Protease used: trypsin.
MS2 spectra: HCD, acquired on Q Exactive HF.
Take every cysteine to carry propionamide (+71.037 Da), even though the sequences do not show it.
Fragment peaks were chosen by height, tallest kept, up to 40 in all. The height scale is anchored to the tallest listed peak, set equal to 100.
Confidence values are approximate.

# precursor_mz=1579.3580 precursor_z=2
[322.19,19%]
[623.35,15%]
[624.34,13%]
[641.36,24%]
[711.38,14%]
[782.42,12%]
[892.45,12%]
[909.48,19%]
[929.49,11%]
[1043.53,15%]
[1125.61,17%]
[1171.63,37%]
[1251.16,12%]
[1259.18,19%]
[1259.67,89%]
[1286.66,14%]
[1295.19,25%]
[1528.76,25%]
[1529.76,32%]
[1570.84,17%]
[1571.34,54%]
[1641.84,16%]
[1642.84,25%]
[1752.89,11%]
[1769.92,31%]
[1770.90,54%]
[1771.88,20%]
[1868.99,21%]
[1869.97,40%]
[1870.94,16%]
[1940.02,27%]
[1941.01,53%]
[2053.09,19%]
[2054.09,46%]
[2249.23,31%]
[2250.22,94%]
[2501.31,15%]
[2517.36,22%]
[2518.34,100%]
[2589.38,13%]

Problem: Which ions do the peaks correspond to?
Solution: 322.19 = y2; 623.35 = b7-H2O; 624.34 = b7-NH3; 641.36 = b7; 711.38 = y5; 782.42 = y6; 892.45 = b10-NH3; 909.48 = b10; 929.49 = y7; 1043.53 = y8; 1171.63 = y9; 1259.18 = y22++; 1286.66 = y10; 1528.76 = y12; 1529.76 = y12 isotope; 1570.84 = precursor-NH3++; 1571.34 = precursor-NH3++ isotope; 1641.84 = y13; 1642.84 = y13 isotope; 1752.89 = y14-NH3; 1769.92 = y14; 1868.99 = y15; 1940.02 = y16; 2053.09 = y17; 2054.09 = y17 isotope; 2249.23 = y19; 2517.36 = y22

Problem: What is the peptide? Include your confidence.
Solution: LGGLTQAPGNPVLAVQINQDKNFAFLEFR
Match probability: 99%
Next best: none

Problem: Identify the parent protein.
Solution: Splicing factor U2AF 65 kDa subunit (U2AF2, P26368), residues 175 to 203.

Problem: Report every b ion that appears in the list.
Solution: b7 and b10.

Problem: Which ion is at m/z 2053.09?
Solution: The identity of the m/z 2053.09 peak is y17: the last 17 residues (LAVQINQDKNFAFLEFR), charge 1+.